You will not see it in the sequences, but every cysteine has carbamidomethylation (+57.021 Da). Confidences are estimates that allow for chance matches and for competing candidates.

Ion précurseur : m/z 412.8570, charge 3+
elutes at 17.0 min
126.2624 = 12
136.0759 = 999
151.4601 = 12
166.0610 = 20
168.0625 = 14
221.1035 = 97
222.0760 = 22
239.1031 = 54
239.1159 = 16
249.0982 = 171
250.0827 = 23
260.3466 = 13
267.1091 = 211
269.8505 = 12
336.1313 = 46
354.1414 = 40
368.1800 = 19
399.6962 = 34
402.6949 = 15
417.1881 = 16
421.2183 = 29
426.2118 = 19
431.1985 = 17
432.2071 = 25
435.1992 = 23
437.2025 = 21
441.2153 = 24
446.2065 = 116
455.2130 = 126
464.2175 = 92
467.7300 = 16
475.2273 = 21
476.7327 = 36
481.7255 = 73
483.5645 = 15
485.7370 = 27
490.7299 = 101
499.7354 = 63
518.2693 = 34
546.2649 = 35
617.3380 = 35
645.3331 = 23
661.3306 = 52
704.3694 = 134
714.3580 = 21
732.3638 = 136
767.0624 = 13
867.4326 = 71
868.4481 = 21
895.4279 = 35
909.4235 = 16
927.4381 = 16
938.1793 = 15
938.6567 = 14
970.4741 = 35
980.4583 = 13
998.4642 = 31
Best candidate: EHSVSGRSSAYG, probability 80% or other, probability 20%
Annotated peaks:
136.0759  immonium Y
239.1031  y2
239.1159  a2
249.0982  b2-H2O
267.1091  b2
336.1313  b3-H2O
354.1414  b3
368.1800  b7-H2O(2+)
435.1992  b4-H2O
455.2130  b9-H2O(2+)
464.2175  b9(2+)
476.7327  y10-H2O(2+)
485.7370  y10(2+)
490.7299  b10-H2O(2+)
499.7354  b10(2+)
909.4235  b9-H2O
927.4381  b9
970.4741  y10
980.4583  b10-H2O
998.4642  b10

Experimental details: Digestion of the proteins employed Asp-N. Acquisition details: instrument Orbitrap Exploris 480, fragmentation HCD.